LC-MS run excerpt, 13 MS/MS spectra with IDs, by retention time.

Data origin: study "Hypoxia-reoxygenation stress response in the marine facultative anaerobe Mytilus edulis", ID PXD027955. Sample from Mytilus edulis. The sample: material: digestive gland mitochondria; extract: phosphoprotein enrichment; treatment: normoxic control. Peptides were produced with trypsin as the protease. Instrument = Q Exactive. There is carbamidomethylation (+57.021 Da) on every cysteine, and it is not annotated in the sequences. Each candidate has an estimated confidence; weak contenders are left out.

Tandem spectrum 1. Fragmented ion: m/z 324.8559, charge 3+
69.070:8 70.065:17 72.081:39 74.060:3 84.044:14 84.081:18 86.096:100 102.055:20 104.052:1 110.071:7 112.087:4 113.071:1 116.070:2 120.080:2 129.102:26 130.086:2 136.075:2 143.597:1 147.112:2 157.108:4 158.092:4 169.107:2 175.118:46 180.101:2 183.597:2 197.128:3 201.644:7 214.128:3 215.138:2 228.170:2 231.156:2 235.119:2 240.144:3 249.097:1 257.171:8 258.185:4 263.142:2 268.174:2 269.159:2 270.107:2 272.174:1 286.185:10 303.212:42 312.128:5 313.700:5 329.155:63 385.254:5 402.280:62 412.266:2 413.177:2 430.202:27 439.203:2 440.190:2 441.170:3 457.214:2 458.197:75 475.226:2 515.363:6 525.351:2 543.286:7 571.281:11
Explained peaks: 72.081 = immonium V; 84.044 = immonium E-H2O; 84.081 = immonium K-NH3; 86.096 = immonium L/I; 102.055 = immonium E; 112.087 = immonium R-NH3; 143.597 = y2-NH3^2; 157.108 = y1-H2O; 158.092 = y1-NH3; 175.118 = y1; 201.644 = y3^2; 214.128 = b2; 228.170 = int VK; 258.185 = y4^2; 286.185 = y2-NH3; 303.212 = y2; 312.128 = b3-NH3; 313.700 = y5-H2O^2; 329.155 = b3; 385.254 = y3-NH3; 402.280 = y3; 430.202 = a4; 440.190 = b4-H2O; 441.170 = b4-NH3; 458.197 = b4; 515.363 = y4; 543.286 = a5; 571.281 = b5
Assignment: RGDEIVKR
Match probability: 99%
Modified residues: none; Chemical formula: C40H73N15O13; Theoretical neutral mass: 971.5512 Da; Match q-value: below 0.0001; Observed mass: 971.546 Da

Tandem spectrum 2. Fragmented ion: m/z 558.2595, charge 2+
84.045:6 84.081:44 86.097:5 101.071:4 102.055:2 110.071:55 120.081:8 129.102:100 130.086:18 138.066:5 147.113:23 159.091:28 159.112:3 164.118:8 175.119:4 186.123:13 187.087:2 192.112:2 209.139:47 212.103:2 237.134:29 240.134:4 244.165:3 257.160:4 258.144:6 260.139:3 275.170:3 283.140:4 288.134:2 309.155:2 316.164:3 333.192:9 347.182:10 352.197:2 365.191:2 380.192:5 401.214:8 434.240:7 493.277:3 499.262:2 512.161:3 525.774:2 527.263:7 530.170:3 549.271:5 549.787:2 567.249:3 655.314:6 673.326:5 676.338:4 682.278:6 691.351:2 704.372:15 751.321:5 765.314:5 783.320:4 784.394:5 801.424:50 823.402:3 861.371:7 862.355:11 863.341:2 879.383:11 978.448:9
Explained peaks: 84.045 = immonium Q-NH3; 84.081 = immonium K-NH3; 101.071 = immonium Q; 110.071 = immonium H; 129.102 = y1-H2O; 130.086 = y1-NH3; 147.113 = y1; 159.091 = immonium W; 209.139 = a2; 237.134 = b2; 260.139 = int TW-CO; 288.134 = int TW; 316.164 = y2-NH3; 333.192 = y2; 347.182 = b3-H2O; 365.191 = b3; 434.240 = y3; 549.271 = y4; 567.249 = b5; 682.278 = b6; 751.321 = y6; 765.314 = b7-H2O; 783.320 = b7; 861.371 = y7-H2O; 862.355 = y7-NH3; 879.383 = y7; 978.448 = y8
Assignment: HVQSDDTWK
Match probability: 99%
Modified residues: none; Chemical formula: C48H70N14O17; Theoretical neutral mass: 1114.5043 Da; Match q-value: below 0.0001; Protein: POLG (MEDL_34641, A0A8S3SLJ1); Observed mass: 1114.504 Da

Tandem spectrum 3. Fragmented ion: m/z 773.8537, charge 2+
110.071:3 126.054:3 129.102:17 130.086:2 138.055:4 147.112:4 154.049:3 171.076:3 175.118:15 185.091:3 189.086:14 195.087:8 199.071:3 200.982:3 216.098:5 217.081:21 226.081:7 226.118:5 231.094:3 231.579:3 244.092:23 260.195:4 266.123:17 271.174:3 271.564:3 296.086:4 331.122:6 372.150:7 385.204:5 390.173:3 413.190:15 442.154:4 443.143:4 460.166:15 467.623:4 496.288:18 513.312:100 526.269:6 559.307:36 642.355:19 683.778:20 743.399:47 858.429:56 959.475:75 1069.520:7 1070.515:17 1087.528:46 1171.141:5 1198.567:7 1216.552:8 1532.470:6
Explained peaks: 175.118 = y1; 189.086 = a2; 199.071 = b2-H2O; 216.098 = int EN-CO; 217.081 = b2; 226.081 = int EN-H2O; 226.118 = int PQ; 231.094 = int TE; 244.092 = int EN; 271.174 = y2-NH3; 331.122 = b3; 372.150 = int NEQ; 442.154 = b4-H2O; 443.143 = b4-NH3; 460.166 = b4; 496.288 = y4-NH3; 513.312 = y4; 642.355 = y5; 743.399 = y6; 858.429 = y7; 959.475 = y8; 1069.520 = y9-H2O; 1070.515 = y9-NH3; 1087.528 = y9; 1198.567 = y10-H2O
Assignment: SENEQTDTEPQLR
Match probability: 99%
Modified residues: none; Chemical formula: C61H99N19O28; Theoretical neutral mass: 1545.6907 Da; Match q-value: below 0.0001; Protein: Uncharacterized protein (MEDL_8996, A0A8S3QHA3); Observed mass: 1545.693 Da

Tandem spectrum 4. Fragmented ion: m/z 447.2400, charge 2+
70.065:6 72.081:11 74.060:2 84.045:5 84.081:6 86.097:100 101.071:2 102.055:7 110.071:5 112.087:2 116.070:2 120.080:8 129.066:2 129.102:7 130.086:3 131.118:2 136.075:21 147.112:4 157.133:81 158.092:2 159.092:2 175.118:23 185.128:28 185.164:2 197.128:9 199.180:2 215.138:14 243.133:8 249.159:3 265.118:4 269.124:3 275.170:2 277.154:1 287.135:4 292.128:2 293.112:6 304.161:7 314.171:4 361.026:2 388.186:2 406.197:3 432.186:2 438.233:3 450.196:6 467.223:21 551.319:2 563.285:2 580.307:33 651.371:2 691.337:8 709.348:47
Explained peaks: 84.045 = immonium E-H2O; 86.097 = immonium L/I; 102.055 = immonium E; 112.087 = immonium R-NH3; 136.075 = immonium Y; 157.133 = a2; 158.092 = y1-NH3; 175.118 = y1; 185.128 = b2; 215.138 = int LE-CO; 243.133 = int LE; 249.159 = int IY-CO; 265.118 = int YE-CO; 277.154 = int IY; 287.135 = y2-NH3; 293.112 = int YE; 304.161 = y2; 314.171 = b3; 388.186 = int EIY-H2O; 406.197 = int EIY; 438.233 = p-H2O^2; 450.196 = y3-NH3; 467.223 = y3; 563.285 = y4-NH3; 580.307 = y4; 691.337 = y5-H2O; 709.348 = y5
Assignment: ALEIYER
Match probability: 99%
Modified residues: none; Chemical formula: C40H64N10O13; Theoretical neutral mass: 892.4654 Da; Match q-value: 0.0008; Observed mass: 892.465 Da

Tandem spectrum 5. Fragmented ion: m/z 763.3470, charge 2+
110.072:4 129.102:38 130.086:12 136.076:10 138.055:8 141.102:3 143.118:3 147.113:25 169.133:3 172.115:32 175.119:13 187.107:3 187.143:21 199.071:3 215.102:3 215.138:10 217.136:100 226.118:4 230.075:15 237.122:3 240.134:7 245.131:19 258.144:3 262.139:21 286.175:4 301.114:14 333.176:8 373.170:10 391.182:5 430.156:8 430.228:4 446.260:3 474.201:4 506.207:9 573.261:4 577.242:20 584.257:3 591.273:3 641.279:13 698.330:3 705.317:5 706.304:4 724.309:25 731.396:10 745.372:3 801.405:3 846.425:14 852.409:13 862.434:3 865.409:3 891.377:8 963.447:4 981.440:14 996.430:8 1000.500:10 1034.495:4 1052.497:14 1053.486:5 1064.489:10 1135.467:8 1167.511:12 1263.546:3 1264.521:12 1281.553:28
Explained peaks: 129.102 = y1-H2O; 130.086 = y1-NH3; 147.113 = y1; 217.136 = a2; 230.075 = int ND; 240.134 = int EK-H2O; 245.131 = b2; 258.144 = int EK; 262.139 = y2; 301.114 = int NDA; 373.170 = y3-H2O; 391.182 = y3; 430.156 = int NDAE; 474.201 = b4; 506.207 = y4; 577.242 = y5; 584.257 = y10^2; 641.279 = y11^2; 706.304 = y6-H2O; 724.309 = y6; 852.409 = y7; 963.447 = y8-H2O; 981.440 = y8; 1034.495 = y9-H2O; 1052.497 = y9; 1167.511 = y10; 1263.546 = y11-H2O; 1264.521 = y11-NH3; 1281.553 = y11
Assignment: MINDAEKFADEDK
Match probability: 99%
Modified residues: none; Chemical formula: C64H100N16O25S; Theoretical neutral mass: 1524.6766 Da; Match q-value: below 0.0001; Observed mass: 1524.679 Da

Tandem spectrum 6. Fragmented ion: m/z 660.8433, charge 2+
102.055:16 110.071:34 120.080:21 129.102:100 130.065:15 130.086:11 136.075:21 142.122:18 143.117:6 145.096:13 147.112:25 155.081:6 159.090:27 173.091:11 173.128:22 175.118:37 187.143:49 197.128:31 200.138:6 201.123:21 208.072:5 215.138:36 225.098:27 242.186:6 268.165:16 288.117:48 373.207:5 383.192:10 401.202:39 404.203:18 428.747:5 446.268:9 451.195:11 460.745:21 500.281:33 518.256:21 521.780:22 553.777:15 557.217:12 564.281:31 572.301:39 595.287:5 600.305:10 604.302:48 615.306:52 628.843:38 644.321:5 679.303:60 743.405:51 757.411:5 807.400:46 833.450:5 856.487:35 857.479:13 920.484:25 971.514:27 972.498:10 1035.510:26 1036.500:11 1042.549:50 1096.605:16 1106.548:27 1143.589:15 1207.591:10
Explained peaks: 102.055 = immonium E; 175.118 = y1; 187.143 = a2; 197.128 = b2-H2O; 215.138 = b2; 268.165 = b3-H2O; 288.117 = int TAD; 373.207 = a4; 383.192 = b4-H2O; 401.202 = b4; 404.203 = y6^2; 428.747 = y7-CH4SO^2; 451.195 = y3; 460.745 = y7^2; 500.281 = y4-CH4SO; 518.256 = y8^2; 521.780 = y9-CH4SO^2; 553.777 = y9^2; 564.281 = y4; 572.301 = y10-CH4SO^2; 604.302 = y10^2; 615.306 = y5-CH4SO; 628.843 = p-CH4SO^2; 679.303 = y5; 743.405 = y6-CH4SO; 757.411 = b7; 807.400 = y6; 856.487 = y7-CH4SO; 920.484 = y7; 971.514 = y8-CH4SO; 1035.510 = y8; 1042.549 = y9-CH4SO; 1106.548 = y9; 1143.589 = y10-CH4SO; 1207.591 = y10
Assignment: ITADLKDIM(+15.99)ER
Match probability: 99%
Modified residues: oxidation on M9; Chemical formula: C55H97N15O20S; Theoretical neutral mass: 1319.6755 Da; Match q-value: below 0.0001; Protein: MFN2 (MEDL_27245, A0A8S3RX23); Observed mass: 1319.672 Da

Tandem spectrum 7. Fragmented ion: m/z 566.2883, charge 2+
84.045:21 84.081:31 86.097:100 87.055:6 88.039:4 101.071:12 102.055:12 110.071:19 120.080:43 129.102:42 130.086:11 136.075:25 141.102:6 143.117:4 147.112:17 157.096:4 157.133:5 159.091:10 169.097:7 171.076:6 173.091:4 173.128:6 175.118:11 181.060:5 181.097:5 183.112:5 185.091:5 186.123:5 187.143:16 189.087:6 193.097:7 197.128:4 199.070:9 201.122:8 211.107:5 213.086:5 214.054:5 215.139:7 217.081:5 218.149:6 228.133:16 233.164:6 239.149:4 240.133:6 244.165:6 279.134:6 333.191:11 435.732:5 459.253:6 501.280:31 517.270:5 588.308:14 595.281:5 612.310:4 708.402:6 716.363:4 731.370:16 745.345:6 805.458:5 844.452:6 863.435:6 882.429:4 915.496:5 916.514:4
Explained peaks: 84.045 = immonium E-H2O; 84.081 = immonium K-NH3; 86.097 = immonium L/I; 102.055 = a1; 129.102 = y1-H2O; 130.086 = y1-NH3; 147.112 = y1; 159.091 = immonium W; 189.087 = a2; 199.070 = b2-H2O; 217.081 = b2; 333.191 = y2; 501.280 = y4; 612.310 = y5-H2O; 731.370 = y6; 844.452 = y7; 915.496 = y8
Assignment: ESALTEPAWK
Match probability: 99%
Modified residues: none; Chemical formula: C51H78N12O17; Theoretical neutral mass: 1130.5608 Da; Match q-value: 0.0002; Observed mass: 1130.562 Da

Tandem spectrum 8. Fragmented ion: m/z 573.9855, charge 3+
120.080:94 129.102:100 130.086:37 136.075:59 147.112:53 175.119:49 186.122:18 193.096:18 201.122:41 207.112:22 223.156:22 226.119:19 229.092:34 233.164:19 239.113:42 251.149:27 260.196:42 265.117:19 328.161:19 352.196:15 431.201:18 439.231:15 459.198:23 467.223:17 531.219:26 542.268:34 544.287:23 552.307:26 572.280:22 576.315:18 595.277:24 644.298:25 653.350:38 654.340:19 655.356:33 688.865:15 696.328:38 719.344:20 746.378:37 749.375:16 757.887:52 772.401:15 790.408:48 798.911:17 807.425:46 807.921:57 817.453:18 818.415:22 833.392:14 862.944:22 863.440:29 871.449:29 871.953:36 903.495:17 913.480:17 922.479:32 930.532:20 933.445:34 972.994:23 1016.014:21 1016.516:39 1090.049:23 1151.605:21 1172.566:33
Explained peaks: 120.080 = immonium F; 129.102 = y1-H2O; 130.086 = y1-NH3; 136.075 = immonium Y; 147.112 = y1; 226.119 = b2-NH3; 260.196 = y2; 328.161 = int NNV; 352.196 = int IHT; 439.231 = b4-NH3; 531.219 = int HTYE; 552.307 = y4; 576.315 = y9^2; 653.350 = y5; 772.401 = y6-H2O; 790.408 = y6; 817.453 = b7; 903.495 = y7; 930.532 = b8; 1151.605 = y9
Assignment: KNNVLTFIHTYEIK
Match probability: 99%
Modified residues: none; Chemical formula: C80H126N20O22; Theoretical neutral mass: 1718.9356 Da; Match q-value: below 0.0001; Protein: Integrin alpha second immunoglobulin-like domain-containing protein (MEDL_62711, A0A8S3UYC4); Observed mass: 1718.935 Da

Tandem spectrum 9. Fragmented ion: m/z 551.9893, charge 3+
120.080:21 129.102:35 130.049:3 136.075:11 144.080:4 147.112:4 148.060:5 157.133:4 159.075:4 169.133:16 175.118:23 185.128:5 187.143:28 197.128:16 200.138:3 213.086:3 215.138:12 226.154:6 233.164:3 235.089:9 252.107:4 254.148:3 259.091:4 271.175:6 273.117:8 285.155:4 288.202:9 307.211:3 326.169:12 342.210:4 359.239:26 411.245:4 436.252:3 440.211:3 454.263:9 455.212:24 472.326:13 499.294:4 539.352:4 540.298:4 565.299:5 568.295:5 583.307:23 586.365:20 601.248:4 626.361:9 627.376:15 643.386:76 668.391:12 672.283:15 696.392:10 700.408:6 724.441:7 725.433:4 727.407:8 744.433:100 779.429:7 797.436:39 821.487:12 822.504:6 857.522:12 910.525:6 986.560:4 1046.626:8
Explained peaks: 157.133 = int IA-CO; 159.075 = int TG; 175.118 = y1; 185.128 = int IA; 187.143 = a2; 197.128 = b2-H2O; 215.138 = b2; 226.154 = int KP; 259.091 = int EE; 271.175 = y2-NH3; 273.117 = int TGN; 285.155 = int GNI; 288.202 = y2; 326.169 = int PVE; 342.210 = y3-NH3; 359.239 = y3; 454.263 = int KPVE; 455.212 = int PVEE; 472.326 = y4; 539.352 = b5; 568.295 = int PVEEI; 583.307 = b11-NH3^2; 586.365 = y5; 626.361 = y6-NH3; 643.386 = y6; 668.391 = b6; 727.407 = y7-NH3; 744.433 = y7; 779.429 = b7-H2O; 797.436 = b7; 857.522 = y8; 910.525 = b8; 986.560 = y9
Assignment: TLKPVEEITGNIAIR
Match probability: 99%
Modified residues: none; Chemical formula: C73H128N20O23; Theoretical neutral mass: 1652.9461 Da; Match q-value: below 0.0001; Protein: Large ribosomal subunit protein mL40 (MEDL_14018, A0A8S3QUU8); Observed mass: 1652.946 Da

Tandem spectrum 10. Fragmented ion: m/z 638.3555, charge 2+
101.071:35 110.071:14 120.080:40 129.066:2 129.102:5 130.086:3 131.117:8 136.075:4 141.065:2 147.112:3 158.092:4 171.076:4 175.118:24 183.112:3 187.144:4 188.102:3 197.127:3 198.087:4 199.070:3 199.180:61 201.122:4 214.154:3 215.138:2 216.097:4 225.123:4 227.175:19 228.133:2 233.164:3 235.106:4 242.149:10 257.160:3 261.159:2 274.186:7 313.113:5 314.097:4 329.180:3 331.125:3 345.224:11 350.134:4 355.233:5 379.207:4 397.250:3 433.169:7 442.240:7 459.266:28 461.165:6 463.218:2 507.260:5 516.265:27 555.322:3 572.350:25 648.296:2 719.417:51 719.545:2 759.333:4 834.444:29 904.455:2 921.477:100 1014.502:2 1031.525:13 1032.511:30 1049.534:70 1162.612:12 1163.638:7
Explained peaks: 101.071 = immonium Q; 120.080 = immonium F; 158.092 = y1-NH3; 175.118 = y1; 188.102 = int QS-CO; 198.087 = int QS-H2O; 199.180 = a2; 214.154 = int LQ-CO; 216.097 = int QS; 227.175 = b2; 228.133 = int LN; 233.164 = int FL-CO; 242.149 = int LQ; 257.160 = y2-NH3; 261.159 = int FL; 274.186 = y2; 313.113 = int QSD-H2O; 329.180 = int LQS; 331.125 = int QSD; 345.224 = y3; 350.134 = int SDF; 355.233 = b3; 442.240 = y4-NH3; 459.266 = y4; 463.218 = int SDFL; 516.265 = y9-H2O^2; 555.322 = y5-NH3; 572.350 = y5; 719.417 = y6; 834.444 = y7; 904.455 = y8-NH3; 921.477 = y8; 1031.525 = y9-H2O; 1032.511 = y9-NH3; 1049.534 = y9; 1162.612 = y10
Assignment: ILQSDFLNAVR
Match probability: 99%
Modified residues: none; Chemical formula: C57H94N16O17; Theoretical neutral mass: 1274.6983 Da; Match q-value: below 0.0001; Observed mass: 1274.696 Da

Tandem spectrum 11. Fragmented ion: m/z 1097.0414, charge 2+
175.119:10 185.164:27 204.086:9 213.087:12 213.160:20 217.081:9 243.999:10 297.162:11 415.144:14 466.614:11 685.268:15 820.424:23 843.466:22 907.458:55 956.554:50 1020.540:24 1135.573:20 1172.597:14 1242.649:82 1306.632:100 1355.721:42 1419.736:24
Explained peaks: 175.119 = y1; 185.164 = a2; 213.160 = b2; 217.081 = int ES; 820.424 = y7; 843.466 = y8-CH4SO; 907.458 = y8; 1020.540 = y9; 1135.573 = y10; 1306.632 = y12; 1355.721 = y13-CH4SO; 1419.736 = y13
Assignment: VIESTDELGNDLSGVM(+15.99)TLQR
Match probability: 90%
Modified residues: oxidation on M16; Chemical formula: C90H153N25O36S; Theoretical neutral mass: 2192.0631 Da; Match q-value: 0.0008; Protein: Spectrin beta chain (MEDL_33066, A0A8S3SNE2); Observed mass: 2192.068 Da

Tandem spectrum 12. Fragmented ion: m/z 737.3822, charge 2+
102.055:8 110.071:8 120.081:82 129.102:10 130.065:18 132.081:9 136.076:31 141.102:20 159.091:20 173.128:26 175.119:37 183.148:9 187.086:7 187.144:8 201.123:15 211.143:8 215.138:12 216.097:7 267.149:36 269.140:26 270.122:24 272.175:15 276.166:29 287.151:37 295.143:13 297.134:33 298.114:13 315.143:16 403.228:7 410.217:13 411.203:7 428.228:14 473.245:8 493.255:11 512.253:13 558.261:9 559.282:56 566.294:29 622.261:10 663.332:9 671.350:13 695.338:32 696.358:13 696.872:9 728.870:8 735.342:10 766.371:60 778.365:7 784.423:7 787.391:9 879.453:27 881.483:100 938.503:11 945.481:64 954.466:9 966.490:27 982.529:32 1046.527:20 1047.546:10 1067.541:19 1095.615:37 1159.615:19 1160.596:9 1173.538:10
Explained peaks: 102.055 = immonium E; 159.091 = immonium W; 175.119 = y1; 287.151 = a2; 297.134 = b2-H2O; 298.114 = b2-NH3; 315.143 = b2; 410.217 = b3-H2O; 411.203 = b3-NH3; 428.228 = b3; 473.245 = y8^2; 512.253 = b4-NH3; 558.261 = y5-CH4SO; 622.261 = y5; 671.350 = y6-CH4SO; 728.870 = p-NH3^2; 735.342 = y6; 881.483 = y8-CH4SO; 945.481 = y8; 982.529 = y9-CH4SO; 1046.527 = y9; 1095.615 = y10-CH4SO; 1159.615 = y10
Assignment: QWLTPLLNGEM(+15.99)R
Match probability: 99%
Modified residues: oxidation on M11; Chemical formula: C65H104N18O19S; Theoretical neutral mass: 1472.7446 Da; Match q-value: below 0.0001; Observed mass: 1472.750 Da

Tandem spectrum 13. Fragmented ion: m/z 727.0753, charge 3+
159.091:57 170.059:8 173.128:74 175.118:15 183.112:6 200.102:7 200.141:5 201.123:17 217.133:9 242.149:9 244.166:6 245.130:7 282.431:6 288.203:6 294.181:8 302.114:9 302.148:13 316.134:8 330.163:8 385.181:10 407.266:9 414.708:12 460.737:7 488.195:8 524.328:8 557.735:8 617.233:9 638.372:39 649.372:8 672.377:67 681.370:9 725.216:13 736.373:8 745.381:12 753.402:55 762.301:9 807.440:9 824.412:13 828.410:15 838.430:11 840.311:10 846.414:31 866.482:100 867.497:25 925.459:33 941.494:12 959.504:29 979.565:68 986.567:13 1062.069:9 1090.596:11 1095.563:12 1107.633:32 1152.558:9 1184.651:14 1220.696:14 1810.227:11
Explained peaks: 175.118 = y1; 242.149 = int LQ; 288.203 = y2; 414.708 = b8-H2O^2; 524.328 = y4; 638.372 = y5; 736.373 = y6-NH3; 745.381 = b7; 753.402 = y6; 828.410 = b8-H2O; 846.414 = b8; 866.482 = y7; 941.494 = b9-H2O; 959.504 = b9; 979.565 = y8; 1090.596 = y9-NH3; 1107.633 = y9; 1220.696 = y10
Assignment: DGTKIETTLLQIIDNHVIR
Match probability: 99%
Modified residues: none; Chemical formula: C95H163N27O31; Theoretical neutral mass: 2178.2008 Da; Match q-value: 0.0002; Protein: Large ribosomal subunit protein uL3m (MEDL_61899, A0A8S3V8X9); Observed mass: 2178.204 Da